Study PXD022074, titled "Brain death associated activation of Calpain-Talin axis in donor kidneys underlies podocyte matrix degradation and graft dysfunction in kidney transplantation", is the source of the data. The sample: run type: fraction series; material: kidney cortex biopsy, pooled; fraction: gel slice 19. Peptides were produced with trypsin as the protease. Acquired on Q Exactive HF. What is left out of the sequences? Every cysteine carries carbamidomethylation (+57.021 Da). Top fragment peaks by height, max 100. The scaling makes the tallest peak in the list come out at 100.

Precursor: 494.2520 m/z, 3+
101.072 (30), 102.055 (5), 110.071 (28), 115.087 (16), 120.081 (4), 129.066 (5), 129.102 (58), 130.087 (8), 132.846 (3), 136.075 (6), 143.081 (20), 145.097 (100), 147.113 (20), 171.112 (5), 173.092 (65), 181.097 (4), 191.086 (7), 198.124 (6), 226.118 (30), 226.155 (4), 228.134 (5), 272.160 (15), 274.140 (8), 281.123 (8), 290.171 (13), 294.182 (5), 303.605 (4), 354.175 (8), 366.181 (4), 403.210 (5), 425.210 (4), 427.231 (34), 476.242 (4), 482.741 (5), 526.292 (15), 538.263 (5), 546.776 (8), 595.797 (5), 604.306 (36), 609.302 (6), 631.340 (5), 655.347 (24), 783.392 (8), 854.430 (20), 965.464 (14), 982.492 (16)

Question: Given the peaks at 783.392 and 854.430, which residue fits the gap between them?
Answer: The spacing of 71.038 matches alanine (A), whose residue mass is 71.037.

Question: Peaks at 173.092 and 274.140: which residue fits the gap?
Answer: A gap of 101.048 fits threonine (T), residue mass 101.048.

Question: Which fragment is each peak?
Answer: 101.072 [imm. Q], 102.055 [imm. E], 110.071 [imm. H], 129.102 [y1-18], 130.087 [y1-17], 145.097 [a2], 147.113 [y1], 173.092 [b2], 198.124 [PQ-28 internal], 226.118 [PQ internal], 272.160 [y2-18], 274.140 [b3], 281.123 [HE[Methyl] internal], 290.171 [y2], 354.175 [PQQ internal], 427.231 [y3], 482.741 [y8-18(2+)], 526.292 [y4], 546.776 [y9-18(2+)], 595.797 [y10-17(2+)], 604.306 [y10(2+)], 609.302 [b6-18], 655.347 [y5], 783.392 [y6], 854.430 [y7], 965.464 [y8-17], 982.492 [y8]

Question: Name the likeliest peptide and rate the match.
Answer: TATPQQAQEVHE[Methyl]K
Est. probability: 90%
Also possible: -

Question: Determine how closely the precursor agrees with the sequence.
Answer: By calculation the m/z is 494.2512, which means an error of +1.6 ppm.